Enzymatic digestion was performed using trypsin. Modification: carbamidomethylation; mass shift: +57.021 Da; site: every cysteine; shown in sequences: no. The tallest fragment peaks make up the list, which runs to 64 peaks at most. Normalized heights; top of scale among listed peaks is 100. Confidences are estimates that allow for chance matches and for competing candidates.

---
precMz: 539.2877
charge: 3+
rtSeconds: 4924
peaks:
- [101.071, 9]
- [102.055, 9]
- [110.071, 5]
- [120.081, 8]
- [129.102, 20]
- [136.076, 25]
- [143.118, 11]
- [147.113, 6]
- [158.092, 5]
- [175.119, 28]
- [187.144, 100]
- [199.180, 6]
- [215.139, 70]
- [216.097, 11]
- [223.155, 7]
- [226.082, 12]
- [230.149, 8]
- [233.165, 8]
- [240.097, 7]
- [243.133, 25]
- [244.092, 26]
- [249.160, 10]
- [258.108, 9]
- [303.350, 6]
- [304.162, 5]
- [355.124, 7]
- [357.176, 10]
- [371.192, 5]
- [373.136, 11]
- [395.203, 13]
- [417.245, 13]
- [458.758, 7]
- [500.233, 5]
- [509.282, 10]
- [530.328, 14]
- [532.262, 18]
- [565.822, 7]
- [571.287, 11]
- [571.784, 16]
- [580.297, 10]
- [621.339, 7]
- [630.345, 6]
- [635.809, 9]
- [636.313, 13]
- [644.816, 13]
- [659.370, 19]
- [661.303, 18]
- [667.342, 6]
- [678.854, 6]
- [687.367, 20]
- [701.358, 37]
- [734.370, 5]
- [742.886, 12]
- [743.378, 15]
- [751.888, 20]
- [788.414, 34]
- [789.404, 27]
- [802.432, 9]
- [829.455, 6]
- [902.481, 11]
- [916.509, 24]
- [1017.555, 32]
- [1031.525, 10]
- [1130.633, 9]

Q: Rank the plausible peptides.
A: IENELTKEEILER
Estimated probability: 0.99
Runners-up: none close

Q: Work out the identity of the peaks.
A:
y1 +R	175.119
y2 +E	304.162
y3 +L	417.245
y4 +I	530.328
y5 +E	659.370
y6 +E	788.414
y7 +K	916.509
y7(2+)	458.758
y8 +T	1017.555
y8(2+)	509.282
y9 +L	1130.633
y9(2+)	565.822
y10(2+) +E	630.345
y11(2+) +N	687.367
y12(2+) +E	751.888
b2 +IE	243.133
b3 +N	357.176
y1-NH3	158.092
y10-H2O(2+)	621.339
y11-NH3(2+)	678.854
y12-H2O(2+)	742.886
y12-NH3(2+)	743.378
a2	215.139
EN-CO internal	216.097
EN-H2O internal	226.082
TK internal	230.149
EN internal	244.092
ENE-H2O internal	355.124
ENE internal	373.136
imm(E)	102.055

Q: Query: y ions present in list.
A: y1, y2, y3, y4, y5, y6, y7, y8, y9, y10, y11 and y12.

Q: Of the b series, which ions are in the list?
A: b2 and b3.

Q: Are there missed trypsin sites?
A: The count is 1, after K7.